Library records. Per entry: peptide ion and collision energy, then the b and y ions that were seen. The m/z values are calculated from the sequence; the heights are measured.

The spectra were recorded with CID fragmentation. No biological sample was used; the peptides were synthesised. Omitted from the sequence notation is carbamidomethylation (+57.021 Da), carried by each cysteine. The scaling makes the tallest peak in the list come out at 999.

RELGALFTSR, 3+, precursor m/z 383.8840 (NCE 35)
175.119 : 60 y1 | 182.103 : 22 y3(2+) |
200.121 : 13 b3(2+) | 255.637 : 693 y4(2+) |
262.151 : 149 y2 | 264.150 : 70 b5(2+) |
286.151 : 15 b2 | 312.179 : 288 y5(2+) |
320.692 : 702 b6(2+) | 347.698 : 46 y6(2+) |
363.199 : 568 y3 | 376.208 : 77 y7(2+) |
394.227 : 584 b7(2+) | 399.235 : 22 b3 |
444.751 : 241 b8(2+) | 456.257 : 64 b4 |
488.267 : 93 b9(2+) | 497.272 : 55 y9(2+) |
510.267 : 925 y4 | 527.294 : 999 b5 |
623.351 : 23 y5 | 640.378 : 564 b6 |
694.388 : 3 y6 | 787.446 : 25 b7

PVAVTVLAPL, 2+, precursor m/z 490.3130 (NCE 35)
197.128 : 6 b2 | 229.155 : 849 y2 |
268.166 : 6 b3 | 300.192 : 214 y3 |
367.234 : 39 b4 | 413.276 : 401 y4 |
468.282 : 374 b5 | 512.344 : 39 y5 |
567.350 : 203 b6 | 613.392 : 16 y6 |
680.434 : 267 b7 | 712.460 : 8 y7 |
751.471 : 999 b8 | 783.497 : 8 y8 |
848.524 : 14 b9 | 882.566 : 2 y9

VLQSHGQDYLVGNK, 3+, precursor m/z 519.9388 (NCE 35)
147.113 : 1 y1 | 209.126 : 8 y4(2+) |
213.160 : 212 b2 | 261.156 : 10 y2 |
265.668 : 21 y5(2+) | 283.158 : 19 b5(2+) |
311.669 : 5 b6(2+) | 318.177 : 169 y3 |
341.218 : 44 b3 | 347.200 : 17 y6(2+) |
375.698 : 49 b7(2+) | 404.714 : 19 y7(2+) |
417.246 : 320 y4 | 428.250 : 8 b4 |
433.212 : 81 b8(2+) | 468.743 : 2 y8(2+) |
497.254 : 26 y9(2+) | 530.330 : 173 y5 |
565.783 : 71 y10(2+) | 571.285 : 214 b10(2+) |
609.299 : 309 y11(2+) | 620.820 : 111 b11(2+) |
622.331 : 18 b6 | 673.328 : 999 y12(2+) |
693.393 : 68 y6 | 729.870 : 354 y13(2+) |
750.389 : 29 b7 | 808.420 : 69 y7 |
865.416 : 34 b8 | 936.479 : 1 y8 |
993.500 : 9 y9 | 1028.480 : 44 b9 |
1130.559 : 1 y10 | 1141.564 : 20 b10 |
1240.632 : 1 b11

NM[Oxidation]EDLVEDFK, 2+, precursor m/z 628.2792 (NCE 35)
262.086 : 284 b2 | 294.181 : 350 y2 |
319.163 : 2 y5(2+) | 391.128 : 96 b3 |
409.208 : 271 y3 | 433.219 : 1 y7(2+) |
497.740 : 4 y8(2+) | 506.155 : 141 b4 |
538.251 : 768 y4 | 571.258 : 239 y9(2+) |
619.239 : 476 b5 | 637.319 : 449 y5 |
718.308 : 187 b6 | 750.403 : 247 y6 |
847.350 : 106 b7 | 865.430 : 539 y7 |
962.377 : 212 b8 | 994.473 : 999 y8 |
1109.446 : 68 b9 | 1141.508 : 6 y9

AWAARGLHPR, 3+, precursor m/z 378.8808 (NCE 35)
175.119 : 32 y1 | 205.119 : 13 y3(2+) |
258.124 : 237 b2 | 261.661 : 2 y4(2+) |
272.172 : 46 y2 | 278.653 : 5 b5(2+) |
290.172 : 3 y5(2+) | 307.164 : 1 b6(2+) |
329.161 : 13 b3 | 363.706 : 7 b7(2+) |
400.198 : 1 b4 | 403.741 : 120 y7(2+) |
409.231 : 30 y3 | 432.235 : 54 b8(2+) |
439.259 : 999 y8(2+) | 480.762 : 5 b9(2+) |
522.315 : 5 y4 | 532.299 : 152 y9(2+) |
556.299 : 2 b5 | 579.336 : 5 y5 |
613.320 : 1 b6 | 726.405 : 7 b7

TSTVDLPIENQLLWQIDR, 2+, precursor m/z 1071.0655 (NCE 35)
389.203 : 4 b4 | 403.230 : 46 y3 |
504.230 : 22 b5 | 531.289 : 176 y4 |
593.322 : 2 y9(2+) | 617.314 : 49 b6 |
714.367 : 10 b7 | 714.386 : 10 y11(2+) |
717.368 : 401 y5 | 762.912 : 84 y12(2+) |
819.454 : 115 y13(2+) | 827.451 : 19 b8 |
830.452 : 171 y6 | 943.536 : 76 y7 |
956.494 : 25 b9 | 1020.542 : 8 y17(2+) |
1185.637 : 148 y9 | 1198.595 : 26 b11 |
1311.679 : 54 b12 | 1314.680 : 151 y10 |
1424.763 : 93 b13 | 1427.764 : 33 y11 |
1524.817 : 999 y12 | 1610.842 : 69 b14 |
1637.901 : 78 y13 | 1738.901 : 26 b15 |
1752.928 : 71 y14 | 1851.985 : 28 b16 |
1851.996 : 28 y15 | 1967.012 : 20 b17

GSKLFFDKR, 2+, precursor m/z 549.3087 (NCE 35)
175.119 : 171 y1 | 267.158 : 9 b5(2+) |
273.156 : 42 b3 | 283.158 : 9 y4(2+) |
303.214 : 999 y2 | 356.692 : 10 y5(2+) |
386.240 : 195 b4 | 398.205 : 3 b7(2+) |
413.235 : 44 y6(2+) | 418.241 : 59 y3 |
462.253 : 26 b8(2+) | 477.282 : 170 y7(2+) |
520.798 : 77 y8(2+) | 533.308 : 124 b5 |
565.309 : 151 y4 | 680.377 : 42 b6 |
712.378 : 554 y5 | 795.404 : 690 b7 |
825.462 : 326 y6 | 923.499 : 78 b8 |
953.557 : 6 y7 | 1040.589 : 1 y8

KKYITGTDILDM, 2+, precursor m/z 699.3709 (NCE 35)
257.197 : 22 b2 | 265.085 : 66 y2 |
346.211 : 1 b6(2+) | 378.169 : 27 y3 |
420.261 : 21 b3 | 454.248 : 18 b8(2+) |
491.253 : 30 y4 | 510.790 : 65 b9(2+) |
533.345 : 115 b4 | 567.332 : 200 b10(2+) |
606.280 : 26 y5 | 624.845 : 999 b11(2+) |
634.392 : 188 b5 | 635.323 : 22 y11(2+) |
691.414 : 30 b6 | 707.328 : 2 y6 |
764.349 : 25 y7 | 792.461 : 54 b7 |
865.397 : 87 y8 | 907.488 : 167 b8 |
978.481 : 20 y9 | 1020.572 : 197 b9 |
1133.656 : 183 b10 | 1141.545 : 24 y10 |
1248.683 : 31 b11 | 1269.640 : 27 y11

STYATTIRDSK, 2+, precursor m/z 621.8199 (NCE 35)
189.087 : 8 b2 | 234.145 : 396 y2 |
349.172 : 39 y3 | 352.150 : 63 b3 |
360.206 : 3 y6(2+) | 410.730 : 26 y7(2+) |
423.187 : 63 b4 | 446.248 : 137 y8(2+) |
505.251 : 139 b9(2+) | 505.273 : 139 y4 |
524.235 : 24 b5 | 527.780 : 605 y9(2+) |
548.767 : 11 b10(2+) | 578.304 : 97 y10(2+) |
719.405 : 298 y6 | 820.452 : 492 y7 |
891.489 : 309 y8 | 894.468 : 77 b8 |
1009.495 : 999 b9 | 1054.553 : 134 y9 |
1096.527 : 86 b10

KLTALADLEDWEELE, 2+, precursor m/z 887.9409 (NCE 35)
261.145 : 53 y2 | 343.234 : 21 b3 |
357.213 : 14 b7(2+) | 390.187 : 44 y3 |
414.271 : 36 b4 | 519.230 : 61 y4 |
527.355 : 184 b5 | 598.392 : 202 b6 |
628.830 : 29 b11(2+) | 693.351 : 107 b12(2+) |
705.309 : 85 y5 | 713.419 : 268 b7 |
757.872 : 567 b13(2+) | 814.414 : 999 b14(2+) |
820.336 : 101 y6 | 826.503 : 275 b8 |
949.379 : 110 y7 | 955.546 : 318 b9 |
1062.463 : 120 y8 | 1070.573 : 173 b10 |
1177.490 : 96 y9 | 1248.527 : 109 y10 |
1256.652 : 287 b11 | 1361.611 : 53 y11 |
1385.695 : 292 b12 | 1432.648 : 37 y12 |
1514.737 : 375 b13 | 1533.696 : 26 y13 |
1627.821 : 19 b14 | 1646.780 : 5 y14